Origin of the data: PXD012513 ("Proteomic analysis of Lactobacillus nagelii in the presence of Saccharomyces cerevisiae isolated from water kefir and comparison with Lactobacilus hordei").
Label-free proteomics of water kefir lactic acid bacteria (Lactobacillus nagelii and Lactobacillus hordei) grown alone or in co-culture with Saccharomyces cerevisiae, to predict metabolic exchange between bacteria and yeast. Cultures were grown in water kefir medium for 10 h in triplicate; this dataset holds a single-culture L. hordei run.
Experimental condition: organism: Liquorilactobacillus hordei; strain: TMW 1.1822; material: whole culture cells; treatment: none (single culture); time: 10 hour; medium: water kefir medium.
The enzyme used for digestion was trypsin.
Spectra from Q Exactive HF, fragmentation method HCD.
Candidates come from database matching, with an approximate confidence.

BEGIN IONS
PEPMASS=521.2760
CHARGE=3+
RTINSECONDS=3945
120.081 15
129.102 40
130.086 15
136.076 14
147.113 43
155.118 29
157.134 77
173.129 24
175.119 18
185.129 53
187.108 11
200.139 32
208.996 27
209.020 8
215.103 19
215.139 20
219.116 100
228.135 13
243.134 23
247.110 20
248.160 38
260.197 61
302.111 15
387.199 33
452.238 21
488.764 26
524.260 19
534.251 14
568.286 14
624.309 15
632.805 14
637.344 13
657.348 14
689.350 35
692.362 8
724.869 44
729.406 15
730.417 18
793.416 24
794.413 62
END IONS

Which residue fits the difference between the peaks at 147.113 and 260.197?
The difference is 113.084, which corresponds to leucine or isoleucine (L/I), residue mass 113.084.

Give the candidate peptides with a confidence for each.
IALEEADKM(ox)GLDLK, probability 99%

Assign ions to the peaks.
y1 +K 147.113
y2 +L 260.197
y6 692.362
y10(2+) 568.286
y11(2+) +E 632.805
y12(2+) +L 689.350
y13(2+) +A 724.869
b2 +IA 185.129
y1-H2O 129.102
y1-NH3 130.086
y12-CH4SO(2+) 657.348
a2 157.134